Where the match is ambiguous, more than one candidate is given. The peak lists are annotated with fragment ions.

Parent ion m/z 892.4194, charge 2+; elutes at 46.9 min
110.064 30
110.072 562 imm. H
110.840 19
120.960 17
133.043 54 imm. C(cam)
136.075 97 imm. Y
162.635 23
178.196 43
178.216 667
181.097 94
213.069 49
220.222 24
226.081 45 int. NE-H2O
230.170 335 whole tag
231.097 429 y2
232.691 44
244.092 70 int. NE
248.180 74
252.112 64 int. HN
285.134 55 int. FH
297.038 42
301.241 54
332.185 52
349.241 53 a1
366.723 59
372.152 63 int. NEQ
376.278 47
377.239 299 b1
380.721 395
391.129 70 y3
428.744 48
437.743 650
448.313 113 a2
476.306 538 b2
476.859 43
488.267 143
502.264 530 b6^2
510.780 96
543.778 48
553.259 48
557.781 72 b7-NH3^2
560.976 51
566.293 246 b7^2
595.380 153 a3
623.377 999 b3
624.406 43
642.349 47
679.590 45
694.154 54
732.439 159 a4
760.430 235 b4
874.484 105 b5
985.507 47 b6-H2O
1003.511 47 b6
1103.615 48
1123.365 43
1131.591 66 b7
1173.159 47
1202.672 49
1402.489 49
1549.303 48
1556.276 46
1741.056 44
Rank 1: [+229.1629]-FVFHNEQVYC[+57.0215]PD
Confidence: 99%
Share of listed intensity explained: 62%; Bonds covered: 9 of 11; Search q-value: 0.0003; Protein: Four and a half LIM domains protein 1 (Fhl1, P97447); Residues: 264-275; Protein's organism: Mus musculus; Residues the ladder does not order: V8-Y9, P11-D12

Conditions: The origin of the sample is Mus musculus. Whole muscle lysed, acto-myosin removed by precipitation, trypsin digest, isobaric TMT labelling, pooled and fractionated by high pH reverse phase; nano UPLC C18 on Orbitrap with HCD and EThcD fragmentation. For digestion, trypsin was used. Note that the data were acquired on LTQ Orbitrap Elite with HCD fragmentation.